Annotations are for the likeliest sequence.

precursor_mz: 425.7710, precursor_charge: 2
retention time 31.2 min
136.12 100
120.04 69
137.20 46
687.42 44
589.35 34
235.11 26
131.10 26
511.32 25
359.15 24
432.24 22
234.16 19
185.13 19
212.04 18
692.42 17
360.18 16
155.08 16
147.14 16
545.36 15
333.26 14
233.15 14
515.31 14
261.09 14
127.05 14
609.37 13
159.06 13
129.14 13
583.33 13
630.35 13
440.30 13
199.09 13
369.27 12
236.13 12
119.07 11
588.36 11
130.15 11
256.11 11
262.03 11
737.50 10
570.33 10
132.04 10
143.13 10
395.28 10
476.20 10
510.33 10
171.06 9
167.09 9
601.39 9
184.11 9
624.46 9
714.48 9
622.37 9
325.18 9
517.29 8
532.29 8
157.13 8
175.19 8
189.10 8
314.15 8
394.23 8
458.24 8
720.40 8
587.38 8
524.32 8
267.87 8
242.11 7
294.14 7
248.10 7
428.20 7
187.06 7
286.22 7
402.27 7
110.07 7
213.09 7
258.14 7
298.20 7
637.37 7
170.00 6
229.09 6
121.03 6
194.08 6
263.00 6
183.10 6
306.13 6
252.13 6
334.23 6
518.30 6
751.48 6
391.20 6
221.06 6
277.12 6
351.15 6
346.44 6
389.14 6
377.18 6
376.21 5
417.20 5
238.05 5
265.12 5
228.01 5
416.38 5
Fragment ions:
- y1 +K[Label:13C(6)15N(2)], 155.08
- y3 +GL, 325.18
- y5 +FE, 601.39
- y6 +L, 714.48
- b5, 583.33
- b2-NH3, 233.15
- a3, 369.27
- F immonium, 120.04
Ranked matches:
  K[Label:13C(6)15N(2)]LFEGLK[Label:13C(6)15N(2)]: 0.85
  something unlisted: 0.15
Elemental formula: C28[13C]12H67N5[15N]4O10 | Precursor mass error: -2.4 ppm | Order taken from the database: F3-E4

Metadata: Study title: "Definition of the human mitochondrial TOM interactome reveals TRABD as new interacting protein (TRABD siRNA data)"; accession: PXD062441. The biological material was derived from Homo sapiens. Experimental condition: strain: HEK293 Flp-In T-REx; material: whole cell lysate; medium: SILAC DMEM high glucose with 10% dialyzed FBS; time: 72 h after siRNA transfection; silac mix: TRABD siRNA versus non-targeting siRNA. Peptides were produced with trypsin as the protease. For these measurements the instrument was Orbitrap Ascend and fragmentation was done by HCD. Fragment masses are of low resolution, good to about 0.5 m/z.